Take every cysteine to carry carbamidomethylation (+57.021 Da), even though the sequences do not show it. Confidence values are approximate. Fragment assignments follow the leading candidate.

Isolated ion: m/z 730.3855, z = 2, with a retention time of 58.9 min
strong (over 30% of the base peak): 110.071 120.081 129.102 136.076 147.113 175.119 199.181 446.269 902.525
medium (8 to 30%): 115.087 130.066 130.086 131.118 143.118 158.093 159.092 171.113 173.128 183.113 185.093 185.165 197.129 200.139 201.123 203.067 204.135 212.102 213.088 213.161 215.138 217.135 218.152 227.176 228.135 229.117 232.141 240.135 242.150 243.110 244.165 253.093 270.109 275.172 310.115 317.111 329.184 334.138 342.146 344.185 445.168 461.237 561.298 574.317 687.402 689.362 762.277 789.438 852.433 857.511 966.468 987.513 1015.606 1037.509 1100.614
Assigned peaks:
129.102	y1-H2O
130.086	y1-NH3
147.113	y1
200.139	y2-H2O
201.123	y2-NH3
203.067	b2
218.152	y2
317.111	b3
329.184	y3-H2O
445.168	b4
446.269	y4
789.438	y7
902.525	y8
1015.606	y9
Best hit: SDNQILTEIVEAK (0.99)
Modifications: none; Elemental formula: C62H106N16O24; Precursor mass error: -0.1 ppm; Bond coverage: 8 of 12; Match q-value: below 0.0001; Protein: Protein O-GlcNAcase (OGA, G1SI98); Protein's organism: Oryctolagus cuniculus; Measured neutral mass: 1458.756 Da; Stretches of unproven order: S1-D2, T7-I9, V10-E11

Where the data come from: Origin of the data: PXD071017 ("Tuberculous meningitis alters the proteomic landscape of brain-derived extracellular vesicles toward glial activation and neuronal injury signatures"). organism=Oryctolagus cuniculus. Conditions of this sample: material: brain-derived extracellular vesicles. The enzyme used for digestion was trypsin. These spectra were measured on Orbitrap Exploris 240.